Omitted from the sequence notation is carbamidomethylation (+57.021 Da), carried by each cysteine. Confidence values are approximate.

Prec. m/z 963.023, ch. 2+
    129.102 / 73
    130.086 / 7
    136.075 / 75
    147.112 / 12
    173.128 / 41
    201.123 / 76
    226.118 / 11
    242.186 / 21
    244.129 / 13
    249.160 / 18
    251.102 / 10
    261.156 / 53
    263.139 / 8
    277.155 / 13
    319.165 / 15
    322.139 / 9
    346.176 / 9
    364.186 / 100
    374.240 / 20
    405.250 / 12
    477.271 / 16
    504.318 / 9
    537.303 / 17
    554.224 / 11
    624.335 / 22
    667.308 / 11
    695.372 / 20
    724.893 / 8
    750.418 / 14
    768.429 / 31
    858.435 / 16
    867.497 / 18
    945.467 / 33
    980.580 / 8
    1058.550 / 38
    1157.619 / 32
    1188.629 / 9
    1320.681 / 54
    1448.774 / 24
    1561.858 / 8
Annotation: 364.186 b3+, 201.123 b2+, 136.075 immonium Y, 129.102 y1-H2O+, 1320.681 y11+, 261.156 y2+, 173.128 a2+, 1058.550 y9+, 945.467 y8+, 1157.619 y10+, 768.429 b6+, 1448.774 y12+, 624.335 y5+, 242.186 internal LK, 695.372 y6+, 374.240 y3+, 249.160 internal YL-CO, 867.497 b7+, 537.303 y4+, 858.435 y7+, 477.271 b4+, 750.418 b6-H2O+, 277.155 internal YL, 244.129 y2-NH3+, 147.112 y1+, 405.250 internal YLK, 251.102 internal SY, 322.139 internal SYA, 504.318 internal VYLK, 346.176 b3-H2O+, 980.580 b8+, 724.893 y12++, 1561.858 y13+, 263.139 internal VY, 130.086 y1-NH3+
Interpretation: TVYLKYVLSYASYINK - 99%
Molecular formula: C93H141N19O25
Theoretical neutral mass: 1924.0346 Da
Share of listed intensity explained: 94%
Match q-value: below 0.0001
Precursor neutral mass: 1924.031 Da
Order not fixed by the main ion series: T1-V2

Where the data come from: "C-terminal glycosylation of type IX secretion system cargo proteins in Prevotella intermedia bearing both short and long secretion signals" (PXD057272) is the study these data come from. Organism(s): Prevotella intermedia ATCC 25611 = DSM 20706. Recorded for this sample: strain: ATCC 25611; medium: brain-heart infusion and tryptic soy broth with hemin, vitamin K and cysteine; time: 24 h growth. Proteins were proteolysed with trypsin. Which instrument? Orbitrap Fusion Lumos.